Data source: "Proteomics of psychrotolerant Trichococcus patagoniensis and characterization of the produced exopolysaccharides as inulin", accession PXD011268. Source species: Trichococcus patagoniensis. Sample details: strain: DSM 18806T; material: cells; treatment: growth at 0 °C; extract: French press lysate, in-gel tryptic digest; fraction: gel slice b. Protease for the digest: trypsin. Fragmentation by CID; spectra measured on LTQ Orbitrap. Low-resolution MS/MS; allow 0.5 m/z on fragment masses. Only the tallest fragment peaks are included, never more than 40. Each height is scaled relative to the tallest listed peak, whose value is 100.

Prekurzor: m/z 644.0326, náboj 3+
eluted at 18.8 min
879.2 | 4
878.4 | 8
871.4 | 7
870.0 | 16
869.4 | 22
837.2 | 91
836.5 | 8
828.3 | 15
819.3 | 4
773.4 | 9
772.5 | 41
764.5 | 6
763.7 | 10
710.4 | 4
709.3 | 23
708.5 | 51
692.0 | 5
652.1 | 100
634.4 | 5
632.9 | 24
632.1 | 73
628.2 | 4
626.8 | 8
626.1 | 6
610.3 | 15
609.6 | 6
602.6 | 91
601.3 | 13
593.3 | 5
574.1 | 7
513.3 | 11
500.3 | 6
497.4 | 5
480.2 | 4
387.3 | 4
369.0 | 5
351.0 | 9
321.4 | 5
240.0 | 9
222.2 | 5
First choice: EKEQIVGFQTEKPLKR
Match confidence: 0.99
Could also be: none close
Modified residues: none
Formula: C86H144N24O26
Theoretical neutral mass: 1929.0684 Da
Precursor error: +3.9 ppm
Share of listed intensity explained: 66%
Bond coverage: 12 of 15
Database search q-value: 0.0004
Source protein: Formate acetyltransferase (C8U37_10827, A0A2T5IKY9)
Stretches of unproven order: T10-E11, P13-K15
Ion assignments:
513.3,y4
321.4,y5++ +K
871.4,y7 +TE
500.3,y8++ +Q
574.1,y9++ +F
602.6,y10++ +G
652.1,y11++ +V
708.5,y12++ +I
772.5,y13++ +Q
837.2,y14++ +E
601.3,y15+++ +K
387.3,b3 +EKE
628.2,b5 +QI
878.4,b15++
763.7,y13-H2O++
497.4,b4-H2O
610.3,b5-H2O
869.4,b15-H2O++